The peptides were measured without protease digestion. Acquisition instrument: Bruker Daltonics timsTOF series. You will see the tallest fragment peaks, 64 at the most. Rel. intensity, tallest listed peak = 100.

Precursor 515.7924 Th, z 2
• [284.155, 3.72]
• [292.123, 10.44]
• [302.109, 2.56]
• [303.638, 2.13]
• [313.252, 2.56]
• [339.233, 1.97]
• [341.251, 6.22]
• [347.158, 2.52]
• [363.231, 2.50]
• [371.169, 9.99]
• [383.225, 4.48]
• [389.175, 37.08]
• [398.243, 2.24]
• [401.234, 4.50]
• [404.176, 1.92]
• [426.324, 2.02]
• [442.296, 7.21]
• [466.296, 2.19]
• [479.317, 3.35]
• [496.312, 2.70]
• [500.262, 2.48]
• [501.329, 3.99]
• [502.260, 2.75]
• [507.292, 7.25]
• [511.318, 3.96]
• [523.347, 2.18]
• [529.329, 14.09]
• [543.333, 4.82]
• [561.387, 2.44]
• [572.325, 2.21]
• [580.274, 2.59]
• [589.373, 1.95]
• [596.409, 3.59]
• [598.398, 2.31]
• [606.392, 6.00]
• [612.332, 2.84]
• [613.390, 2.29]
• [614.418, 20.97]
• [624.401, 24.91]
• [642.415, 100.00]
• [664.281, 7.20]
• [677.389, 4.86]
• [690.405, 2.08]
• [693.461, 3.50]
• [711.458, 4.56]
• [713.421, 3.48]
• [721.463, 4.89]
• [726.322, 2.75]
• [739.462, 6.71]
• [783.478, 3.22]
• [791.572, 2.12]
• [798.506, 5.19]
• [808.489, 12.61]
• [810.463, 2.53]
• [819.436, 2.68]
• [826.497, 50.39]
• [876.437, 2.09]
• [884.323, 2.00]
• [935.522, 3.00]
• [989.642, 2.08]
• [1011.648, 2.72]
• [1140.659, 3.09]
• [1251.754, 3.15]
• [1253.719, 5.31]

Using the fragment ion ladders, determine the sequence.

A neutral mass of 1029.570 Da follows from the precursor at m/z 515.7924 with charge 2+.

Stepping through the y ions from the C-terminus, beginning from water plus a proton (19.018):
y2 292.123: +273.105 = a mass that would fit S + W
y3 389.175: +97.052 = P
y4 502.260: +113.085 = L/I
Whole peptide (MH+) minus the last y ion: 528.32 = an open gap

In the b series, reading runs from the N-terminus and begins at a proton (1.007):
b ion 341.251: +340.244 = an open gap
b ion 442.296: +101.045 = T
b ion 529.329: +87.033 = S
b ion 642.415: +113.086 = L/I
b ion 739.462: +97.047 = P
b ion 826.497: +87.035 = S
From the last b ion up to MH+ less water: 186.07 = W

What the steps support is <340.244>TSLPSW; they leave the rest open. L is written for L/I.

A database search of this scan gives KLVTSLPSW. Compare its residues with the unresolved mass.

The gap of 340.244 is KLV, calculated 340.247.
Whole peptide: calculated 1029.586 Da, measured 1029.570.

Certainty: almost certain
Annotation: 642.415: b6 | 826.497: b8 | 389.175: y3 | 624.401: b6-18 | 614.418: a6 | 529.329: b5 | 808.489: b8-18 | 292.123: y2 | 371.169: y3-18 | 442.296: b4 | 739.462: b7 | 341.251: b3 | 798.506: a8 | 721.463: b7-18 | 711.458: a7 | 401.234: internal LVTS | 501.329: a5 | 511.318: b5-18 | 502.260: y4 | 313.252: a3